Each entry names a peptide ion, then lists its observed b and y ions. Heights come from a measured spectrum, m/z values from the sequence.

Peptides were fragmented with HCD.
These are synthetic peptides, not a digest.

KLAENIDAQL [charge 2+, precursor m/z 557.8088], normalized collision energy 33
132.102	43	y1
242.186	8	b2
260.160	11	y2
278.658	2	b5²⁺
313.223	14	b3
331.198	2	y3
335.200	4	b6²⁺
392.714	15	b7²⁺
442.266	15	b4
446.225	1	y4
556.309	46	b5
669.393	39	b6
784.420	100	b7
855.457	34	b8
983.516	16	b9

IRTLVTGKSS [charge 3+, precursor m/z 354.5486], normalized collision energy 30
106.050	3	y1
186.124	37	b3²⁺
193.082	3	y2
240.127	5	y5²⁺
242.666	1	b4²⁺
270.192	13	b2
289.661	1	y6²⁺
321.177	13	y3
342.724	2	b6²⁺
346.203	1	y7²⁺
371.235	42	b7²⁺
371.240	42	b3
378.198	26	y4
435.282	1	b8²⁺
474.777	1	y9²⁺
478.798	1	b9²⁺
479.246	42	y5
484.324	100	b4
578.314	2	y6
583.393	15	b5
741.462	1	b7

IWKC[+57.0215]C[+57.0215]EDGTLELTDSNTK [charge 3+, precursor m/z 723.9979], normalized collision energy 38
147.113	30	y1
248.160	36	y2
300.171	27	b2
362.203	29	y3
449.235	84	y4
564.262	59	y5
588.296	11	b4
647.312	13	y12²⁺
665.310	100	y6
778.394	68	y7
861.379	4	b14²⁺
907.437	56	y8
992.396	4	b7
1020.521	14	y9
1150.466	12	b9

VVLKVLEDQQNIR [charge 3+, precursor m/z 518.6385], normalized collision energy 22
175.119	3	y1
199.144	24	b2
265.656	1	y4²⁺
288.203	2	y2
312.228	2	b3
326.741	1	b6²⁺
329.685	2	y5²⁺
387.199	3	y6²⁺
391.263	1	b7²⁺
402.246	11	y3
440.323	1	b4
448.776	2	b8²⁺
451.720	1	y7²⁺
508.262	1	y8²⁺
512.805	3	b9²⁺
530.305	17	y4
539.392	1	b5
557.796	1	y9²⁺
576.835	2	b10²⁺
621.844	6	y10²⁺
633.856	1	b11²⁺
652.476	4	b6
658.363	4	y5
678.386	100	y11²⁺
727.920	19	y12²⁺
773.390	6	y6
781.518	4	b7
896.545	4	b8
902.433	2	y7
1015.517	1	y8
1024.604	2	b9
1114.585	1	y9

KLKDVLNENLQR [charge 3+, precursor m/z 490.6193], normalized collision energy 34
175.119	65	y1
208.634	4	y3²⁺
242.186	15	b2
243.158	3	b4²⁺
292.692	5	b5²⁺
303.178	53	y2
349.234	8	b6²⁺
370.281	6	b3
416.262	72	y3
470.777	3	b8²⁺
485.308	13	b4
527.798	4	b9²⁺
530.305	100	y4
584.377	40	b5
614.836	9	y10²⁺
659.347	86	y5
671.378	12	y11²⁺
697.461	21	b6
773.390	95	y6
811.504	7	b7
886.474	9	y7
985.543	3	y8
1100.569	5	y9

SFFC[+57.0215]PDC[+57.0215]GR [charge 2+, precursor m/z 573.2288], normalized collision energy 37
175.119	23	y1
232.140	4	y2
235.108	37	b2
302.629	6	y5²⁺
382.176	3	b3
382.644	3	y6²⁺
392.171	61	y3
507.198	13	y4
604.251	100	y5
764.281	38	y6
911.350	37	y7

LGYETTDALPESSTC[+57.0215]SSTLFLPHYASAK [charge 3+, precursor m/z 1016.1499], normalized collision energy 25
334.176	8	b3
463.219	13	b4
517.277	3	y9²⁺
564.266	4	b5
665.314	3	b6
773.394	44	y7
780.341	8	b7
851.378	17	b8
886.478	18	y8
928.946	3	y17²⁺
964.462	32	b9
1033.547	24	y9
1041.994	100	y19²⁺
1098.536	19	y20²⁺
1134.054	4	y21²⁺
1146.631	5	y10
1191.568	13	y22²⁺
1242.092	7	y23²⁺
1292.615	9	y24²⁺

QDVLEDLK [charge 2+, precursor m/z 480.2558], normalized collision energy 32
147.113	44	y1
244.093	17	b2
260.197	100	y2
309.179	4	y5²⁺
343.161	10	b3
358.713	2	y6²⁺
375.224	29	y3
456.245	1	b4
504.266	56	y4
585.288	1	b5
617.350	74	y5
700.315	1	b6
716.419	22	y6
813.399	1	b7
831.446	11	y7

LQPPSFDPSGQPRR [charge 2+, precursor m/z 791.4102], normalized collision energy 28
175.119	6	y1
242.150	10	b2
399.222	19	y7²⁺
622.313	3	y11²⁺
670.839	93	y12²⁺
734.868	1	y13²⁺
785.383	22	b7
797.438	100	y7
1243.618	3	y11
1340.671	8	y12
1407.702	2	b13

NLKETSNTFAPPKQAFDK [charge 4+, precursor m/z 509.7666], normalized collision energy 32
147.113	10	y1
228.134	6	b2
262.140	6	y2
304.656	1	y5²⁺
310.840	6	y8³⁺
334.519	1	y9³⁺
356.229	1	b3
368.703	1	y6²⁺
409.208	4	y3
417.224	14	y11³⁺
417.229	14	y7²⁺
444.725	3	b8²⁺
465.756	100	y8²⁺
480.245	6	y4
485.272	4	b4
501.274	31	y9²⁺
574.809	10	y10²⁺
586.320	5	b5
592.309	2	b16³⁺
603.644	5	y16³⁺
608.304	7	y5
625.332	9	y11²⁺
673.352	7	b6
682.354	3	y12²⁺
725.870	1	y13²⁺
736.399	3	y6
776.394	1	y14²⁺
787.394	4	b7
833.452	26	y7
840.915	1	y15²⁺
888.442	2	b8
930.504	25	y8
1001.541	5	y9
1148.610	1	y10

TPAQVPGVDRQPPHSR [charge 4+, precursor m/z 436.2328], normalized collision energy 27
175.119	6	y1
199.108	8	b2
262.151	1	y2
270.145	3	b3
293.163	1	y7³⁺
297.161	7	y5²⁺
398.203	5	b4
399.210	3	y3
415.886	36	y11³⁺
439.241	5	y7²⁺
448.909	7	y12³⁺
491.595	5	y13³⁺
496.263	3	y4
496.755	4	y8²⁺
497.272	2	b5
515.274	3	y14³⁺
546.289	2	y9²⁺
547.625	11	y15³⁺
574.800	11	y10²⁺
575.304	10	b11²⁺
593.315	2	y5
594.325	1	b6
623.326	100	y11²⁺
623.831	60	b12²⁺
672.860	19	y12²⁺
736.889	5	y13²⁺
772.408	4	y14²⁺

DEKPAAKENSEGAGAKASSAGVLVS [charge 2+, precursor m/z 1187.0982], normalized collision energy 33
373.172	18	b3
470.225	11	b4
541.262	16	b5
612.299	33	b6
740.394	27	b7
792.387	11	b16²⁺
827.905	19	b17²⁺
869.436	20	b8
918.525	17	y10
950.456	23	b20²⁺
978.966	40	b21²⁺
983.479	19	b9
1001.016	32	y22²⁺
1028.501	100	b22²⁺
1065.063	30	y23²⁺
1085.043	67	b23²⁺
1129.585	34	y24²⁺
1134.577	74	b24²⁺
1174.643	14	y14
1199.554	22	b11

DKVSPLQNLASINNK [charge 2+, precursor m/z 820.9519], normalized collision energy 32
147.113	12	y1
244.129	80	b2
261.156	31	y2
343.198	89	b3
375.199	51	y3
430.230	63	b4
441.738	2	b8²⁺
488.283	15	y4
498.280	4	b9²⁺
527.282	3	b5
533.798	2	b10²⁺
575.315	49	y5
577.314	2	b11²⁺
606.341	24	y11²⁺
640.366	9	b6
646.352	44	y6
649.857	18	y12²⁺
690.878	1	b13²⁺
699.391	1	y13²⁺
759.436	17	y7
763.438	11	y14²⁺
768.425	11	b7
873.479	32	y8
882.468	7	b8
995.552	8	b9
1001.537	18	y9
1066.589	13	b10
1114.621	10	y10
1153.621	9	b11
1211.674	100	y11
1266.705	7	b12
1298.706	72	y12
1380.748	11	b13
1397.775	22	y13
1494.791	2	b14

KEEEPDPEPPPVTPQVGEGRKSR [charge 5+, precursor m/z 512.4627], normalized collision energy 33
175.119	12	y1
258.145	3	b2
262.151	3	y2
302.188	12	y5²⁺
307.145	2	b5²⁺
371.876	36	y10³⁺
387.187	4	b3
390.246	2	y3
395.220	17	y7²⁺
405.558	2	y11³⁺
413.185	4	b7²⁺
444.754	29	y8²⁺
470.932	8	y13³⁺
503.283	55	y14³⁺
508.783	24	y9²⁺
516.230	24	b4
526.233	3	b9²⁺
535.634	30	y15³⁺
557.310	100	y10²⁺
574.759	5	b10²⁺
607.834	25	y11²⁺
657.368	8	y12²⁺
705.894	50	y13²⁺
728.310	54	b6
754.421	16	y14²⁺
802.947	4	y15²⁺
825.362	4	b7
954.405	12	b8